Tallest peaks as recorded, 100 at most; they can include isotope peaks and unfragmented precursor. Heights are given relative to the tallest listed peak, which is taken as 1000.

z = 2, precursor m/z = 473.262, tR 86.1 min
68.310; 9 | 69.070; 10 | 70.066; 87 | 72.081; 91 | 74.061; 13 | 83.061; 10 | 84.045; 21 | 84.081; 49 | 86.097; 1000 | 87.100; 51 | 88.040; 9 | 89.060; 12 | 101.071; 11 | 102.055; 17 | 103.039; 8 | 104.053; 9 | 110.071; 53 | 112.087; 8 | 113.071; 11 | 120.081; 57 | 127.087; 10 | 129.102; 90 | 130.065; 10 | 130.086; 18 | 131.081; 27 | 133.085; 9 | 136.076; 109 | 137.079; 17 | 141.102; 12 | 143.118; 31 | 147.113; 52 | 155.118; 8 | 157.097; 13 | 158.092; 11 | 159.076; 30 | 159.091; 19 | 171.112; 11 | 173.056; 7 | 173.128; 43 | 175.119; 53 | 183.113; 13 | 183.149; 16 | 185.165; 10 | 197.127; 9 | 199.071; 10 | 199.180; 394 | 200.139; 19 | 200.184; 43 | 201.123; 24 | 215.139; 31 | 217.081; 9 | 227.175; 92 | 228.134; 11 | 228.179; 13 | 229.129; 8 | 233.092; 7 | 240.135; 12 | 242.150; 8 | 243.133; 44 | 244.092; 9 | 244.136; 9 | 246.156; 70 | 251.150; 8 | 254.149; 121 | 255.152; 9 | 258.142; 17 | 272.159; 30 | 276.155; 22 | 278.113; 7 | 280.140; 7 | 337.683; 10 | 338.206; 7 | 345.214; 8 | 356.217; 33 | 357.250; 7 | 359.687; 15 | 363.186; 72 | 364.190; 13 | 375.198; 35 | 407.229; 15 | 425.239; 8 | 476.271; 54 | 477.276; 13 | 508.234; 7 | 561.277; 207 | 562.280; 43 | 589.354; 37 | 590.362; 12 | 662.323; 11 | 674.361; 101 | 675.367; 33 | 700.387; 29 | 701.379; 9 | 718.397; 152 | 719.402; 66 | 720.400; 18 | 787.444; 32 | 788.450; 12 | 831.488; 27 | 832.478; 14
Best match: ASLIWEAR (prob. 99%)
Share of listed intensity explained: 60%
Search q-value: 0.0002
Neutral mass: 944.509 Da
Peak identities:
- y1 +R, 175.119
- y2 +A, 246.156
- y3 +E, 375.198
- y4 +W, 561.277
- y5 +I, 674.361
- y5++, 337.683
- y6 +L, 787.444
- b2 +AS, 159.076
- b3 +L, 272.159
- y1-NH3, 158.092
- y2-NH3, 229.129
- b3-H2O, 254.149
- a2, 131.081
- int(SL-CO), 173.128
- int(SL-H2O), 183.113
- int(LI-CO), 199.180
- int(SL), 201.123
- int(LI), 227.175
- immonium E-H2O, 84.045
- immonium L/I, 86.097
- immonium E, 102.055
- immonium R-NH3, 112.087
- immonium W, 159.091
- immonium L/I isotope, 87.100
- int(LI-CO) isotope, 200.184
- int(LI) isotope, 228.179
- b3-H2O isotope, 255.152
- y4 isotope, 562.280
- y5 isotope, 675.367
- y6 isotope, 788.450

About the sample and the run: The study's record names Homo sapiens and Mus musculus. Digestion protease: trypsin. Mass spectrometer: Q Exactive.